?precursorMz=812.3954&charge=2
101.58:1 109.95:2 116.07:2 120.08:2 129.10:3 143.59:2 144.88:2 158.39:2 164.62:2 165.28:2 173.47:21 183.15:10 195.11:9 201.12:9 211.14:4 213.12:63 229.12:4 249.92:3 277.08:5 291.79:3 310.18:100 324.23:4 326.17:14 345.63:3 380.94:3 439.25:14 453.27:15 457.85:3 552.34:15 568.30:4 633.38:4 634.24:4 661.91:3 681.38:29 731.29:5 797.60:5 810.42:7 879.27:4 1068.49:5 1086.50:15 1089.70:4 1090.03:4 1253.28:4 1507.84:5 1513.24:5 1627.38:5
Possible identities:
1. DLPILEVEEM[Oxidation]EPPP (99%)
Formula: C72H114N14O26S | Mass error: +0.8 ppm | Intensity explained: 69% | Bonds covered: 8 of 13 | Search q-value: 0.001 | Species: Homo sapiens | Order not fixed by the main ion series: D1-L2, V7-E11
Marked peaks:
y1: 116.07
internal-LP-CO: 183.15
y2-H2O: 195.11
a2: 201.12
internal-LP: 211.14
y2: 213.12
b2: 229.12
internal-EM[Oxidation]: 277.08
y3: 310.18
internal-LPI: 324.23
b3: 326.17
b4: 439.25
internal-PILE: 453.27
b5: 552.34
b6: 681.38

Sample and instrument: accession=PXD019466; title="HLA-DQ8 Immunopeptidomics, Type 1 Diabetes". Origin (species): Homo sapiens. Experimental condition: material: B lymphoblastoid cells (EBV-transformed), HLA-DQ8 immunopurified peptides; extract: anti-HLA-DQ immunoaffinity, acid elution. The peptides were not produced by a protease digestion step. Run on Orbitrap Fusion.